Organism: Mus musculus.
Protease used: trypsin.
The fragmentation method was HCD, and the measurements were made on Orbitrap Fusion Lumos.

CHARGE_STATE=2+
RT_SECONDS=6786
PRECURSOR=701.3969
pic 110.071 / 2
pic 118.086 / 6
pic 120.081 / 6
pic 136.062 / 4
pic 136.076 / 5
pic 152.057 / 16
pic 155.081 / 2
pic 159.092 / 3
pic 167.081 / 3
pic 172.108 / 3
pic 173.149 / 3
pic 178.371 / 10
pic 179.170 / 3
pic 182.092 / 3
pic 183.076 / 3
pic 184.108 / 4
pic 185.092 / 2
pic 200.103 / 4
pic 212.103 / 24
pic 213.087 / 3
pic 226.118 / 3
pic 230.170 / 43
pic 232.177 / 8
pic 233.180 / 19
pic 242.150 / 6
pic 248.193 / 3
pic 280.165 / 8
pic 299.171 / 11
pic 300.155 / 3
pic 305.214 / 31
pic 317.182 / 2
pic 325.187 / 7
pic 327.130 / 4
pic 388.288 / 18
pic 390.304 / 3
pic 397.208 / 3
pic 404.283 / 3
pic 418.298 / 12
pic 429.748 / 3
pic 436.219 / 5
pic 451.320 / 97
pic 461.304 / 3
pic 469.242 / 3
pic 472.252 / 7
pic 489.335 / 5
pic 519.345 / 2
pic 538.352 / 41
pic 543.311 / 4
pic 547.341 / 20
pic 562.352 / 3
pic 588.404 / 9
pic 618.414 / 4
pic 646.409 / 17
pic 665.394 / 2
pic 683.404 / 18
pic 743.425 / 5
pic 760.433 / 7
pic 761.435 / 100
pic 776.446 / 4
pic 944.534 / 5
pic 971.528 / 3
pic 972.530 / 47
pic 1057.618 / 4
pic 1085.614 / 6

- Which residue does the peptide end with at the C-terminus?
  Valine (V).

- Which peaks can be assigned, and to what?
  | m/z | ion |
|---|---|
| 118.09 | y1 |
| 317.18 | y3 |
| 418.30 | b1 |
| 547.34 | b2 |
| 646.41 | b3 |
| 761.44 | b4 |
| 972.53 | b6 |
| 1085.61 | b7 |
| 299.17 | y3-H2O |
| 300.16 | y3-NH3 |
| 743.43 | b4-H2O |
| 390.30 | a1 |
| 519.35 | a2 |
| 618.41 | a3 |
| 944.53 | a6 |
| 1057.62 | a7 |
| 325.19 | PNI internal |
| 327.13 | DPN internal |
| 305.21 | cleaved tag |

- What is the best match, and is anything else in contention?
    [TMTpro]-LEVDPNIQAV (confident, 99%)

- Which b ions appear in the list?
  b1, b2, b3, b4, b6 and b7.

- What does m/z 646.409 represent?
  m/z 646.409 = b3; the first 3 residues (LEV), charge 1+.